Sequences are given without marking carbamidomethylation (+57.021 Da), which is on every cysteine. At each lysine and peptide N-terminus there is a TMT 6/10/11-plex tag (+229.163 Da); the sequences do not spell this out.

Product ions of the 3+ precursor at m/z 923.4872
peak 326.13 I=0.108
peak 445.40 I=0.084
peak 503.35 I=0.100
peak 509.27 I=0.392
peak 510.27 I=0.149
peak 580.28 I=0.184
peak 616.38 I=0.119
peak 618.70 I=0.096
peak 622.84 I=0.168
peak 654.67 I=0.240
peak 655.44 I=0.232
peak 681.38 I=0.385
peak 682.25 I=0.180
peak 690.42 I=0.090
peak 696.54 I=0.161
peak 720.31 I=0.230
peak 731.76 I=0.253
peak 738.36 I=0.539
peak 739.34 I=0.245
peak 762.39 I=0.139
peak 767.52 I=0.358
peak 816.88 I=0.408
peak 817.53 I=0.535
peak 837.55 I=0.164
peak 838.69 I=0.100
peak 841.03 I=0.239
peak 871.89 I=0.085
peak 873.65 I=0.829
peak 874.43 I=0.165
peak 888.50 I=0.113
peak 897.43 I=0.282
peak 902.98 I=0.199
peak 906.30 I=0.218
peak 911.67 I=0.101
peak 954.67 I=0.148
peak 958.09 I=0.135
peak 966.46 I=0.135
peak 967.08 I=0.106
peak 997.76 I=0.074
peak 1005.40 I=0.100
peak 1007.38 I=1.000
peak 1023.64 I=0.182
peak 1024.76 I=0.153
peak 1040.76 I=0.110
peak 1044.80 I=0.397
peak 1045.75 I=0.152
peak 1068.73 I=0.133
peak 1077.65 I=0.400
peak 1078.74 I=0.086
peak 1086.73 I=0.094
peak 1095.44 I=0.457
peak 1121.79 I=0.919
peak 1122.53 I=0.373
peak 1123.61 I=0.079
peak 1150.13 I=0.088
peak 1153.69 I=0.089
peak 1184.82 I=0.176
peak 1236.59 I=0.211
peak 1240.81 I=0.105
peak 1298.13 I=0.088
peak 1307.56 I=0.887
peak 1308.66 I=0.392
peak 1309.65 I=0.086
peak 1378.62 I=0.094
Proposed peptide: TLCGTPTYLAPEVLVSVGTAGYNR - probable
PTMs: only the fixed ones | Chemical formula: C120[13C]4H199N30[15N]O38S | Calculated mass: 2767.4418 Da | Precursor mass error: -0.7 ppm | Bond coverage: 13 of 23 | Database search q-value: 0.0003 | Protein match: Serine/threonine-protein kinase Chk2 (CHEK2, O96017) | Observed mass: 2767.440 Da
Peak labels: y4 = 509.27, y5 = 580.28, y6 = 681.38, y7 = 738.36, y8 = 837.55, y10 = 1023.64, b5 = 762.39, b8 = 1123.61, b9 = 1236.59, b10 = 1307.56, b12(2+) = 767.52, b13(2+) = 816.88, b14(2+) = 873.65, b16(2+) = 966.46, b18(2+) = 1044.80, b19(2+) = 1095.44, b22(2+) = 1240.81, y7-H2O = 720.31, b20-H2O(2+) = 1121.79, b21-H2O(2+) = 1150.13, y4 M+1 = 510.27, y6 M+1 = 682.25, y7 M+1 = 739.34, y8 M+1 = 838.69, b10 M+1 = 1308.66

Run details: Biological source: Homo sapiens. Enzyme used for proteolysis: trypsin. The instrument was Orbitrap Fusion Lumos, and the fragmentation method was CID. Low-resolution MS/MS; allow 0.5 m/z on fragment masses.